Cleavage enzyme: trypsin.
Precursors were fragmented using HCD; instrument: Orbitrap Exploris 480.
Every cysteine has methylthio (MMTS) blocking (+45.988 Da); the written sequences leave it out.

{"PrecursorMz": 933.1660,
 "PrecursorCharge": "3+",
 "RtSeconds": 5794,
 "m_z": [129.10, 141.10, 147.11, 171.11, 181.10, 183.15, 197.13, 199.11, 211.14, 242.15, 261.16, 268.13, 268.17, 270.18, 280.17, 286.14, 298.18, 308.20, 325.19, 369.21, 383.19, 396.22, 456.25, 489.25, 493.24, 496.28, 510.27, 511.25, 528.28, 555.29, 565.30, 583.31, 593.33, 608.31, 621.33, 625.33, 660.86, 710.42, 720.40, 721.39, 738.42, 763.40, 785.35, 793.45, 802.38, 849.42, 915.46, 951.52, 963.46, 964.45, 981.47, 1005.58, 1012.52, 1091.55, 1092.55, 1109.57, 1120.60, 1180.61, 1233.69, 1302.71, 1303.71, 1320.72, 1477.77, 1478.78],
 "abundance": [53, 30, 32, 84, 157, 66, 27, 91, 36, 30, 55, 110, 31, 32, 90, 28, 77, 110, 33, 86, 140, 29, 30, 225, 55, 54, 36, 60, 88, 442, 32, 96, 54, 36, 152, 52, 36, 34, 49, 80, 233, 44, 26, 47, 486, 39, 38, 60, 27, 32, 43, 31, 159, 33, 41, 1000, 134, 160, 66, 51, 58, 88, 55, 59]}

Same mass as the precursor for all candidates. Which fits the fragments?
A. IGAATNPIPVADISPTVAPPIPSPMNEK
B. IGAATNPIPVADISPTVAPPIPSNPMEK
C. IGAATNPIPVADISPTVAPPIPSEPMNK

The answer is C, IGAATNPIPVADISPTVAPPIPSEPMNK. How many b and y ions does each candidate match? 17 for A, 17 for B and 19 for C.

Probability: 99%
Fragment ions: 129.10 [y1-H2O]; 147.11 [y1]; 171.11 [b2]; 181.10 [int PT-H2O]; 183.15 [int PI-CO]; 197.13 [int PV]; 199.11 [int PT]; 211.14 [int PI]; 242.15 [b3]; 261.16 [y2]; 268.17 [int PVA]; 280.17 [int ISP-H2O]; 286.14 [int VAD]; 298.18 [int ISP]; 308.20 [int PIP]; 325.19 [int NPI]; 369.21 [int PTVA]; 383.19 [int PVAD]; 396.22 [b5-H2O]; 489.25 [y4]; 496.28 [int PVADI]; 510.27 [b6-H2O]; 511.25 [b6-NH3]; 528.28 [b6]; 555.29 [y10(2+)]; 583.31 [int PVADIS]; 593.33 [int PIPVAD]; 608.31 [b7-NH3]; 621.33 [int PPIPSE]; 625.33 [b7]; 710.42 [a8]; 720.40 [b8-H2O]; 721.39 [b8-NH3]; 738.42 [b8]; 785.35 [y7-NH3]; 802.38 [y7]; 915.46 [y8]; 1005.58 [b11]; 1012.52 [y9]; 1091.55 [y10-H2O]; 1092.55 [y10-NH3]; 1109.57 [y10]; 1120.60 [b12]; 1180.61 [y11]; 1233.69 [b13]; 1302.71 [b14-H2O]; 1303.71 [b14-H2O+i]; 1320.72 [b14]; 1477.77 [y14]; 1478.78 [y14+i]